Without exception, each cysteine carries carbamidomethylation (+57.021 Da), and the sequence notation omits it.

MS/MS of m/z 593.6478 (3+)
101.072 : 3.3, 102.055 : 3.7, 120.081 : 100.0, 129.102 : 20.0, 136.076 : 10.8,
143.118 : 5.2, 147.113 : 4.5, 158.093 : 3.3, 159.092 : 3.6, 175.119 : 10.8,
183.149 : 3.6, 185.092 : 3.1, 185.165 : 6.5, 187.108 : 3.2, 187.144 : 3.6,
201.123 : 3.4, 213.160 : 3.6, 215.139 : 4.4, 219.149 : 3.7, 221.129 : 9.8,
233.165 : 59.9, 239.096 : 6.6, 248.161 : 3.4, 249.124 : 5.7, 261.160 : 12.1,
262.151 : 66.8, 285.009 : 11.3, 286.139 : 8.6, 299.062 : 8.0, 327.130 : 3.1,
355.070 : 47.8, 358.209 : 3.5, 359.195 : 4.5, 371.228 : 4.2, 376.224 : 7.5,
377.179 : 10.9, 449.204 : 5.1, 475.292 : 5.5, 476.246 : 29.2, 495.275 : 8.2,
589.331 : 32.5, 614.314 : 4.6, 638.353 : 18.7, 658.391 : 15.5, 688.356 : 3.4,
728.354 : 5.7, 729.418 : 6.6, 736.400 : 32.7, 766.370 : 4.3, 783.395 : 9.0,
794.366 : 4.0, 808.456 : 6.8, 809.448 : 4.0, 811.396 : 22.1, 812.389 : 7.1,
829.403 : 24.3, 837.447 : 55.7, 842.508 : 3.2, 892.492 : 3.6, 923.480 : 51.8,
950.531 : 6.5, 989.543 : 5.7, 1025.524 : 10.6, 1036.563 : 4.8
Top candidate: KIEENNTLTFIVDSR (confident)
Mods: none
Chemical formula: C77H127N21O27
Calculated monoisotopic mass: 1777.9210 Da
Mass error: +0.3 ppm
Explained intensity: 62%
Bond coverage: 11 of 14
What each peak is:
101.072 : 3.3 n/a, 102.055 : 3.7 E immonium, 120.081 : 100.0 F immonium, 129.102 : 20.0 n/a, 136.076 : 10.8 n/a,
143.118 : 5.2 n/a, 147.113 : 4.5 n/a, 158.093 : 3.3 y1-17, 159.092 : 3.6 n/a, 175.119 : 10.8 y1,
183.149 : 3.6 n/a, 185.092 : 3.1 n/a, 185.165 : 6.5 int IV-28, 187.108 : 3.2 n/a, 187.144 : 3.6 int TL-28,
201.123 : 3.4 n/a, 213.160 : 3.6 int IV, 215.139 : 4.4 int TL, 219.149 : 3.7 n/a, 221.129 : 9.8 int TF-28,
233.165 : 59.9 int FI-28, 239.096 : 6.6 n/a, 248.161 : 3.4 n/a, 249.124 : 5.7 int TF, 261.160 : 12.1 int FI,
262.151 : 66.8 y2, 285.009 : 11.3 n/a, 286.139 : 8.6 n/a, 299.062 : 8.0 n/a, 327.130 : 3.1 n/a,
355.070 : 47.8 n/a, 358.209 : 3.5 n/a, 359.195 : 4.5 n/a, 371.228 : 4.2 b3, 376.224 : 7.5 n/a,
377.179 : 10.9 y3, 449.204 : 5.1 n/a, 475.292 : 5.5 int LTFI, 476.246 : 29.2 y4, 495.275 : 8.2 n/a,
589.331 : 32.5 y5, 614.314 : 4.6 b5, 638.353 : 18.7 n/a, 658.391 : 15.5 n/a, 688.356 : 3.4 n/a,
728.354 : 5.7 b6, 729.418 : 6.6 n/a, 736.400 : 32.7 y6, 766.370 : 4.3 n/a, 783.395 : 9.0 n/a,
794.366 : 4.0 n/a, 808.456 : 6.8 n/a, 809.448 : 4.0 n/a, 811.396 : 22.1 b7-18, 812.389 : 7.1 n/a,
829.403 : 24.3 b7, 837.447 : 55.7 y7, 842.508 : 3.2 n/a, 892.492 : 3.6 n/a, 923.480 : 51.8 n/a,
950.531 : 6.5 y8, 989.543 : 5.7 n/a, 1025.524 : 10.6 b9-18, 1036.563 : 4.8 n/a

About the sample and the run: The sample is from Trypanosoma brucei. Peptides were produced with trypsin as the protease. Run on Q Exactive. Peaks come from MaxQuant's processed lists, in which most multiply charged fragments are given as 1+.